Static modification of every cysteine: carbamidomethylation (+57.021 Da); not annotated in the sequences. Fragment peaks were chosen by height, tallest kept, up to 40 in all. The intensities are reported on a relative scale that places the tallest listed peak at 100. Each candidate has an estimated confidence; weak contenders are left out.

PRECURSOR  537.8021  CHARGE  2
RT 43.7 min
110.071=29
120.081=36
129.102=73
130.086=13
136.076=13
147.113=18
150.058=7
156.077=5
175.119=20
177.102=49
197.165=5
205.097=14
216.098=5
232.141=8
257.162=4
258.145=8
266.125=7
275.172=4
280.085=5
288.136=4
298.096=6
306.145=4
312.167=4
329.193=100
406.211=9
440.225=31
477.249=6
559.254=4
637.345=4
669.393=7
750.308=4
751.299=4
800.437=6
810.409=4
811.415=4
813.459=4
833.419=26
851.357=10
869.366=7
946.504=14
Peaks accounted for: y(1) +K at 147.113, y(2) +Q at 275.172, y(3) +M at 406.211, y(4) +A at 477.249, y(8) at 833.419, y(9) +L at 946.504, b(7) at 669.393, b(8) +M at 800.437, y(1)-H2O at 129.102, y(1)-NH3 at 130.086, y(2)-H2O at 257.162, y(2)-NH3 at 258.145
Peptide: KLGGLEAMQK
Confidence in the match: almost certain
Next best: none
Modified residues: none | Share of listed intensity explained: 32% | Bond coverage: 6 of 9 | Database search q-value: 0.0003 | Precursor neutral mass: 1073.590 Da | Residues the ladder does not order: G3-E6

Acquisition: The protease used was trypsin. Instrument: Orbitrap Exploris 480; fragmentation: HCD.